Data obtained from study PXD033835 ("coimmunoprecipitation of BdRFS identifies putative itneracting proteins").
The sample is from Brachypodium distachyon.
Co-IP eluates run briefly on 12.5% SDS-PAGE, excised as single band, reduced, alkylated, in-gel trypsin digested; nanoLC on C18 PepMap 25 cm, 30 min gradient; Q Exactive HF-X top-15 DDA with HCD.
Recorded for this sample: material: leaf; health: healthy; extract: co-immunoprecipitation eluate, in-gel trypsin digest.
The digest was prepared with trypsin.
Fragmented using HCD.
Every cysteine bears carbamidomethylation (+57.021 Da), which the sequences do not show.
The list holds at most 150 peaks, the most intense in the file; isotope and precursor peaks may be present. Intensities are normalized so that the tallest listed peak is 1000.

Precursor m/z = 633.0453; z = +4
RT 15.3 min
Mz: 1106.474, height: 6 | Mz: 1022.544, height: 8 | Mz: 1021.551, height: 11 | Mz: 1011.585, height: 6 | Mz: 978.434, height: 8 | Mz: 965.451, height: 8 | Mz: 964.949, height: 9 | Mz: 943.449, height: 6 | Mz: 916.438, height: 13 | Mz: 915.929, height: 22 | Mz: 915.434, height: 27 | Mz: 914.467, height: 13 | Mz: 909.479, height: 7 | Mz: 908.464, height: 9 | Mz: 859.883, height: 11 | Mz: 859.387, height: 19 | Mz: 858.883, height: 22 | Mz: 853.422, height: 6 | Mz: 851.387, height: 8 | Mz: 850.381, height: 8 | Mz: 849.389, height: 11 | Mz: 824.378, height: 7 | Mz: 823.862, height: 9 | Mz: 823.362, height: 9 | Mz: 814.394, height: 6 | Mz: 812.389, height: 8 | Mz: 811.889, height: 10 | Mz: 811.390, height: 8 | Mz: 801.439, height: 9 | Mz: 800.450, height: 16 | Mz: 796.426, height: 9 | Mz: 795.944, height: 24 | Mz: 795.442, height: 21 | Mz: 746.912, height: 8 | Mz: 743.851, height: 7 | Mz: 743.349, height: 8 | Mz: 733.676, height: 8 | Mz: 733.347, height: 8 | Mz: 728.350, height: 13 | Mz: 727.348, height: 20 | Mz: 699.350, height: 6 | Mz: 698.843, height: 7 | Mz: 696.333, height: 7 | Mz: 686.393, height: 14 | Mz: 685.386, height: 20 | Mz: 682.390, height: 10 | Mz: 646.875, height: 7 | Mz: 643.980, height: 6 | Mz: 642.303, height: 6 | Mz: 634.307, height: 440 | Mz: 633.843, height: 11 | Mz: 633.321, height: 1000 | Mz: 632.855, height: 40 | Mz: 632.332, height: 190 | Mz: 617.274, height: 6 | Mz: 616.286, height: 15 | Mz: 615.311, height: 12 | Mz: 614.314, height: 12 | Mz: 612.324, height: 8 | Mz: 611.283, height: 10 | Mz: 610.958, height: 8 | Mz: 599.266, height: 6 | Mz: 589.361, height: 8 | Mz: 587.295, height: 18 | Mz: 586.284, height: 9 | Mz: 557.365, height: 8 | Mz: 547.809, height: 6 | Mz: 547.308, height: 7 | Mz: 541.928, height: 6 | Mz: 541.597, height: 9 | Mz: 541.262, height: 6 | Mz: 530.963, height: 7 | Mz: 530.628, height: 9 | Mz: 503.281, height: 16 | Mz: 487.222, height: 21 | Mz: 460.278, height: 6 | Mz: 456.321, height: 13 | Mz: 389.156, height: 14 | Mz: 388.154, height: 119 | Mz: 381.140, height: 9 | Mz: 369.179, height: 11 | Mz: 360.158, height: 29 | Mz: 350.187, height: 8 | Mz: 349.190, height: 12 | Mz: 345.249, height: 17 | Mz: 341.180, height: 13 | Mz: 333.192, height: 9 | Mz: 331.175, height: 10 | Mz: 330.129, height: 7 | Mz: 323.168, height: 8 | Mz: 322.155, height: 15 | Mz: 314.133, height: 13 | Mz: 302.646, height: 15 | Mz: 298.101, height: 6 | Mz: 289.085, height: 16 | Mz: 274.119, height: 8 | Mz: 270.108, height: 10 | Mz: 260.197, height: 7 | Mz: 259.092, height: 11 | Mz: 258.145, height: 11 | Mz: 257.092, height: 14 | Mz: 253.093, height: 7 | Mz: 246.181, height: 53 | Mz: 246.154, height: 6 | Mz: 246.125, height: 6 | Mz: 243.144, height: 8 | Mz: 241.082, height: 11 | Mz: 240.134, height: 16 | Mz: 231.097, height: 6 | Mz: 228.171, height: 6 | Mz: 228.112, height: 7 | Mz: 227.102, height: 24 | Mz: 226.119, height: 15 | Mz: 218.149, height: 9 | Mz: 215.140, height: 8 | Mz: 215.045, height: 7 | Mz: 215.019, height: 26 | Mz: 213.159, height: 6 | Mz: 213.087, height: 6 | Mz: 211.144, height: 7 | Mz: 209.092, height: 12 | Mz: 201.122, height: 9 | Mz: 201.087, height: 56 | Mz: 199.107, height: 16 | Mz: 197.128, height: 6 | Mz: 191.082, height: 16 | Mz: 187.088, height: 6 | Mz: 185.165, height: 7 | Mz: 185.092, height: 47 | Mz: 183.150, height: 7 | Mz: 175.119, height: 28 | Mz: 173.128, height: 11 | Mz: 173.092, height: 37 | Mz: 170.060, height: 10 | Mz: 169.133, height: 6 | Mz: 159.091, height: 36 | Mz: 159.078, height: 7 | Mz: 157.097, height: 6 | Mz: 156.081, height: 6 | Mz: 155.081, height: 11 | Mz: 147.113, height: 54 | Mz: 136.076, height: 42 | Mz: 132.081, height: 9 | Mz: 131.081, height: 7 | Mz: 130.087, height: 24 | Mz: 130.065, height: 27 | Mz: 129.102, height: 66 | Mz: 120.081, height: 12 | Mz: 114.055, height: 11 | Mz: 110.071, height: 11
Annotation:
| m/z | ion |
|---|---|
| 147.11 | y1 +K |
| 218.15 | y2 +A |
| 349.19 | y3 +M |
| 587.30 | y5 +TH |
| 849.39 | y7 +FD |
| 978.43 | y8 +E |
| 743.35 | y12 2+ |
| 823.36 | y13 2+ +C |
| 858.88 | y14 2+ +A |
| 915.43 | y15 2+ +I |
| 964.95 | y16 2+ +V |
| 696.33 | y18 3+ +GT |
| 114.06 | b1 +(+42.01)-A |
| 185.09 | b2 +A |
| 314.13 | b3 +E |
| 129.10 | y1-H2O |
| 130.09 | y1-NH3 |
| 201.12 | y2-NH3 |
| 157.10 | a2 |
| 240.13 | GTV-H2O internal |
| 258.15 | GTV internal |
| 330.13 | AEE internal |
| 110.07 | H immonium |
| 120.08 | F immonium |
| 743.85 | y12 2+ isotope |
| 823.86 | y13 2+ isotope |
| 859.39 | y14 2+ isotope |
| 859.88 | y14 2+ 2nd isotope |
| 915.93 | y15 2+ isotope |
| 916.44 | y15 2+ 2nd isotope |
| 965.45 | y16 2+ isotope |
Hits:
  (+42.01)-AAEEGTVIACHNKQEFDTHMAK | confident
Elemental formula: C106H165N31O37S2; Monoisotopic mass: 2528.1424 Da; Error: +3.8 ppm; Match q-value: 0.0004; Taxon: Brachypodium distachyon; Precursor neutral mass: 2528.152 Da